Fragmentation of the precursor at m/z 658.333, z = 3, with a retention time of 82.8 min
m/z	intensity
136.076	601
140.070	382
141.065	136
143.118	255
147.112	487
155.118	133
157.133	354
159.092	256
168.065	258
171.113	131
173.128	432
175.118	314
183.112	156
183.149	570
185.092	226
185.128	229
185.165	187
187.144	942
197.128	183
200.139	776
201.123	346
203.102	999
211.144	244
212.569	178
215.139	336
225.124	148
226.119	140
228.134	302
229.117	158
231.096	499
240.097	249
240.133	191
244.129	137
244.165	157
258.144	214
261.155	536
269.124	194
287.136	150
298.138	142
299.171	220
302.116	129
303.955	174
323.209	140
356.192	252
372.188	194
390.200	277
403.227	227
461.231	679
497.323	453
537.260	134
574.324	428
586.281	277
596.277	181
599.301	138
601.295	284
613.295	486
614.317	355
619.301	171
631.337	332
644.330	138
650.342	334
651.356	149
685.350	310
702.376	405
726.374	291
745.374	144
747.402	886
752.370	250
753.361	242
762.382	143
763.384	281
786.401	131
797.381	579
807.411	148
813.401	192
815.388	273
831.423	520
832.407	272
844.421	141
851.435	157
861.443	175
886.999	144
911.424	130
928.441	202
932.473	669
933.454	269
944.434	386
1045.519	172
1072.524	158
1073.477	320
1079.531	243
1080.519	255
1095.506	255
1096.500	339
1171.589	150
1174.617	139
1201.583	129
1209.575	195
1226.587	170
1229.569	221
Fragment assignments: y1 +K 147.112, y3 +GG 261.155, y4 +E 390.200, y5 +A 461.231, y6 +I 574.324, y7 +Q 702.376, y8 +E 831.423, y9 +T 932.473, y14(2+) 745.374, b2 +NL 228.134, b3 +Q 356.192, b5 +QE 613.295, b6 +I 726.374, b7 +S 813.401, b8 +D 928.441, y3-NH3 244.129, y4-H2O 372.188, y7-NH3 685.350, b5-NH3 596.277, b8-NH3 911.424, a2 200.139
Proposed sequence: NLQQEISDLTEQIAEGGK - 99%
Modified residues: none | Elemental formula: C82H137N23O33 | Share of listed intensity explained: 27% | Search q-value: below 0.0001 | Measured neutral mass: 1971.977 Da

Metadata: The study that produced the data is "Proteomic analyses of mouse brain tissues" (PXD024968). Organism(s): Mus musculus. Digested with trypsin. The fragmentation method was HCD, and the measurements were made on Q Exactive HF.